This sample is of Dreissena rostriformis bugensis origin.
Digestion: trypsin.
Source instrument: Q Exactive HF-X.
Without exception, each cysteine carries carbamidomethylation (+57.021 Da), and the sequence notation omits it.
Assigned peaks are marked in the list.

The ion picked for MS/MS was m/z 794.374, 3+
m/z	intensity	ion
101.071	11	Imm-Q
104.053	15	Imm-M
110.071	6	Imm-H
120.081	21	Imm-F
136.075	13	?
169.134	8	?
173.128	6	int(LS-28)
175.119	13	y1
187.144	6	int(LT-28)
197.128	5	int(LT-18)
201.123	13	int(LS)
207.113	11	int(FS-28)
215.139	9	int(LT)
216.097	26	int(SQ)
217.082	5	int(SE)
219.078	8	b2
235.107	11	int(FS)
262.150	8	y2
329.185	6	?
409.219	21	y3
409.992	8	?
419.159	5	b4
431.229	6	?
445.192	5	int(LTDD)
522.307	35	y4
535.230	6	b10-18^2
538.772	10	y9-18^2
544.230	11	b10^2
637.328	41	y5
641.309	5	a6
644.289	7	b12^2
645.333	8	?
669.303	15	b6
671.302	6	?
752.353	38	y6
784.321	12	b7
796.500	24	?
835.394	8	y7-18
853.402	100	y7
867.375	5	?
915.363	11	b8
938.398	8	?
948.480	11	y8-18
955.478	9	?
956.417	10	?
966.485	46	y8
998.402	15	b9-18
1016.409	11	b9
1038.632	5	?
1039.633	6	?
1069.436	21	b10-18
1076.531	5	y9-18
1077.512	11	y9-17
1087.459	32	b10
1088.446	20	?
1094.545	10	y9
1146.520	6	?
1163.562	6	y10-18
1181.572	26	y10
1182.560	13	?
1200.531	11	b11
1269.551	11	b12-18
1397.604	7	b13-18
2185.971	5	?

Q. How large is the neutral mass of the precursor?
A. Computed: 2380.100 Da. Method: (m/z − 1.00728) × 3.

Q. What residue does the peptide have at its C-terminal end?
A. Residue: arginine (R).

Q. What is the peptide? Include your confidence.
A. MSEAIHDMTALSQLTDDIFSR
Match confidence: 99%
Not ruled out: nothing close

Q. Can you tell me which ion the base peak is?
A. The ion y7 accounts for m/z 853.402: the last 7 residues (TDDIFSR), charge 1+.